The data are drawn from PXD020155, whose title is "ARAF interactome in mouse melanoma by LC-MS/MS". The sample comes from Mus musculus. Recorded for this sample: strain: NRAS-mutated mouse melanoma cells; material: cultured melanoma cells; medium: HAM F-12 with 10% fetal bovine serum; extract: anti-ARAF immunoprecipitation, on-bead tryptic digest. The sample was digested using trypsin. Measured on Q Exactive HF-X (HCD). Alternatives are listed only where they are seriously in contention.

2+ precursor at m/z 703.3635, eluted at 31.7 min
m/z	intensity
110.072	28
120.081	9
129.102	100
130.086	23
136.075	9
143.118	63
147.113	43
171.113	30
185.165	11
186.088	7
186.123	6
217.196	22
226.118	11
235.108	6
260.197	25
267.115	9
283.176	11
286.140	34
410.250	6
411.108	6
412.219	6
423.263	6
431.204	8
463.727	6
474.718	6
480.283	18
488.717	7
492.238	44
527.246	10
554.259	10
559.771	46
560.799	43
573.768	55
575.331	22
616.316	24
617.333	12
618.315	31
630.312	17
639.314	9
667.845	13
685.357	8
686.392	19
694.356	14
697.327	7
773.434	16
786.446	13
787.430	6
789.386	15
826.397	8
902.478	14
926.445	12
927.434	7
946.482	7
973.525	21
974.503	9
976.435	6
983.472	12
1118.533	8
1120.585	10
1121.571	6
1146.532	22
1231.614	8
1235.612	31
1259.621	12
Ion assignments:
| m/z | ion |
|---|---|
| 147.113 | y1 |
| 260.197 | y2 |
| 423.263 | y3 |
| 480.283 | y4 |
| 617.333 | y5 |
| 773.434 | y6 |
| 902.478 | y7 |
| 973.525 | y8 |
| 1120.585 | y9 |
| 560.799 | y9^2+ |
| 1235.612 | y10 |
| 618.315 | y10^2+ |
| 667.845 | y11^2+ |
| 171.113 | b2 |
| 286.140 | b3 |
| 789.386 | b7 |
| 926.445 | b8 |
| 463.727 | b8^2+ |
| 983.472 | b9 |
| 492.238 | b9^2+ |
| 1146.532 | b10 |
| 573.768 | b10^2+ |
| 1259.621 | b11 |
| 630.312 | b11^2+ |
| 129.102 | y1-H2O |
| 130.086 | y1-NH3 |
| 143.118 | a2 |
| 1118.533 | a10 |
| 1231.614 | a11 |
| 694.356 | p-H2O^2+ |
| 110.072 | imm(H) |
| 120.081 | imm(F) |
| 136.075 | imm(Y) |
Possible sequences:
1) AVDFAERHGYIK | 99%
PTMs: none
Calculated monoisotopic mass: 1404.7150 Da
Backbone bonds with an ion: 11 of 11